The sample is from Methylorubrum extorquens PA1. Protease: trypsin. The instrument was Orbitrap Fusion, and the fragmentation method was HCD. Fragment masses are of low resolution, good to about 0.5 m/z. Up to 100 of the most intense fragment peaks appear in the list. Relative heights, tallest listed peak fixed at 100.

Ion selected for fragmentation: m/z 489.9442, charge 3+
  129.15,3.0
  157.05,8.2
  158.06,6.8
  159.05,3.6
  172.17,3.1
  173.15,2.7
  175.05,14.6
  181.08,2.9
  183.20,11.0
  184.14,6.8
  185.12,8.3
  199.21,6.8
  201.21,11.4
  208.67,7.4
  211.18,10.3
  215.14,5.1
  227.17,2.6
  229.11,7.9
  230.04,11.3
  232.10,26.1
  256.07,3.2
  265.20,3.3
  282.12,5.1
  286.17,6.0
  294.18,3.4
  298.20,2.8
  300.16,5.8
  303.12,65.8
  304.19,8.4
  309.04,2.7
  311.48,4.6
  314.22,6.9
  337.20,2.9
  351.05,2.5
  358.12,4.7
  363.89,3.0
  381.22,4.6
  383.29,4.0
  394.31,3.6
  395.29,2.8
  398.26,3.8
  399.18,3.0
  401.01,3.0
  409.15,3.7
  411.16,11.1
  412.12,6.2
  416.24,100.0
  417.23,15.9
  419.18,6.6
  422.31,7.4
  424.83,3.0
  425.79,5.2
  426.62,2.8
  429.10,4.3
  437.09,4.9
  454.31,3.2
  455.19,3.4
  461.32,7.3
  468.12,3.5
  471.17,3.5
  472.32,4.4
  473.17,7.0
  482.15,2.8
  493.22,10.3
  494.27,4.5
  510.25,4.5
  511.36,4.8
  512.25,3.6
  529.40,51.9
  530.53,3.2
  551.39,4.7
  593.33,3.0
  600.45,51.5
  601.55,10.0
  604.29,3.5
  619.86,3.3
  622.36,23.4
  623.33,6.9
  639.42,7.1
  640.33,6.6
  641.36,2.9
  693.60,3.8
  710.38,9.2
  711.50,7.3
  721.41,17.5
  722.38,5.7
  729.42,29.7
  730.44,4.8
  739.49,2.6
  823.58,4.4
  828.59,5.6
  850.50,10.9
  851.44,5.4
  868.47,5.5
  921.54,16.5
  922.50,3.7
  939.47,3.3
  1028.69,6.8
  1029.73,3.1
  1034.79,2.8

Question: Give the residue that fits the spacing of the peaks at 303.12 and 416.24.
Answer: The two peaks differ by 113.12; this matches leucine or isoleucine (L/I), residue mass 113.08.

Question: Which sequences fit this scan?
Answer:
1. AGTPLAEVEALLAGR - 0.99

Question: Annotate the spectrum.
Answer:
y1-H2O	157.05
y1	175.05
y2-NH3	215.14
b3	230.04
y2	232.10
y3-NH3	286.17
y3	303.12
y4-H2O	398.26
y4	416.24
y4 iso1	417.23
b6-H2O	493.22
b6-H2O iso1	494.27
y5	529.40
y5 iso1	530.53
y6	600.45
y6 iso1	601.55
y12++	619.86
b7-H2O	622.36
b7-H2O iso1	623.33
b8-H2O	721.41
b8-H2O iso1	722.38
y7	729.42
y7 iso1	730.44
b9-H2O	850.50
b9-H2O iso1	851.44
b9	868.47
b10-H2O	921.54
b10-H2O iso1	922.50
b10	939.47

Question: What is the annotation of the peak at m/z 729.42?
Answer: m/z: 729.42 | Ion: y7 | Description: the last 7 residues (EALLAGR), charge 1+

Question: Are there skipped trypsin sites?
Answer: None were missed.

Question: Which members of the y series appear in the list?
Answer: y1, y2, y3, y4, y5, y6, y7 and y12.